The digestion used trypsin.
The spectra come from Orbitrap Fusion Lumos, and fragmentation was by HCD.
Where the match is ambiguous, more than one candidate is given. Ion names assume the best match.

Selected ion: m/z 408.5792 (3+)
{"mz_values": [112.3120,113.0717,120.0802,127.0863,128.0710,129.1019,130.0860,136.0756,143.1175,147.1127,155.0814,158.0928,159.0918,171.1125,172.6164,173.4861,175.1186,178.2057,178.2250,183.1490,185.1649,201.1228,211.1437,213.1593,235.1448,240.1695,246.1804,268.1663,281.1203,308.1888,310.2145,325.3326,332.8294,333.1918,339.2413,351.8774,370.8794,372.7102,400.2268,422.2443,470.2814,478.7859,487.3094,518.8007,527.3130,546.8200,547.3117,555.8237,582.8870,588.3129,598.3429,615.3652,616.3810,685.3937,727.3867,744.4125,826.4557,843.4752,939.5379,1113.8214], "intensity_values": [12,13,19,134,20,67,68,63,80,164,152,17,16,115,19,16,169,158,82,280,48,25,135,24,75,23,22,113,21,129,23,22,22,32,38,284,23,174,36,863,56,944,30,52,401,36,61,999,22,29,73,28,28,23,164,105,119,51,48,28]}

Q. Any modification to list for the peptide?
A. Negative.

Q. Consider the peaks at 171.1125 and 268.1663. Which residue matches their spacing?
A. The interval measures 97.0538 and matches proline (P), residue mass 97.0528.

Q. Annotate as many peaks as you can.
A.
555.82 y_10++
478.79 y_8++
422.24 y_7++
527.31 y_9++
351.88 y_9+++
183.15 int. PL-CO
372.71 y_6++
175.12 y_1+
727.39 y_6-NH3+
155.08 int. GP
211.14 int. PL
127.09 int. GP-CO
308.19 y_5++
826.46 y_7-NH3+
171.11 b_2+
268.17 b_3+
744.41 y_6+
143.12 a_2+
598.34 y_5-NH3+
547.31 y_10-NH3++
470.28 y_4-NH3+
518.80 y_9-NH3++
843.48 y_7+
185.16 int. LV-CO
939.54 y_8-NH3+
546.82 y_10-H2O++
487.31 y_4+
615.37 y_5+
213.16 int. LV
240.17 a_3+
310.21 int. PLV
158.09 y_1-NH3+

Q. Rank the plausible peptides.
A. LGPLVEQGRVR
ID confidence: 99%
Alternatives: none